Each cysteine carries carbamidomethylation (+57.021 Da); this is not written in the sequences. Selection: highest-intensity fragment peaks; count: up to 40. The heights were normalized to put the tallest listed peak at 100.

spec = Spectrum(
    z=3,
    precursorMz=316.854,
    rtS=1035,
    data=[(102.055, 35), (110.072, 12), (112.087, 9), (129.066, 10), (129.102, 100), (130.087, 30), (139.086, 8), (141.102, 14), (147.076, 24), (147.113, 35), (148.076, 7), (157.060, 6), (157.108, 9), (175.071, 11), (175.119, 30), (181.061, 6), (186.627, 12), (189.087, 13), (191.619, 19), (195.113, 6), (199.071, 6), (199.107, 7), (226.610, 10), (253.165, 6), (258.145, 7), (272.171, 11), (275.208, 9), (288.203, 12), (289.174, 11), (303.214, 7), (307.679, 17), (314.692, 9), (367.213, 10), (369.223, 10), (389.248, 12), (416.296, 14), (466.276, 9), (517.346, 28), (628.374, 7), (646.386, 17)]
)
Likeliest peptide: KSSETLRK
How sure: secure, 99%
Elemental formula: C39H73N13O14
Matched intensity: 50%
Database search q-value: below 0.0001
Neutral mass: 947.540 Da
Marked peaks: 147.11 [y1], 303.21 [y2], 416.30 [y3], 517.35 [y4], 646.39 [y5], 367.21 [y6 2+], 129.10 [y1-H2O], 130.09 [y1-NH3], 628.37 [y5-H2O], 314.69 [y5-H2O 2+], 199.11 [b2-NH3], 102.06 [imm E], 112.09 [imm R-NH3]

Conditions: Sample organism: Mus musculus. Protease: trypsin. The mass spectrometer used for acquisition was Q Exactive.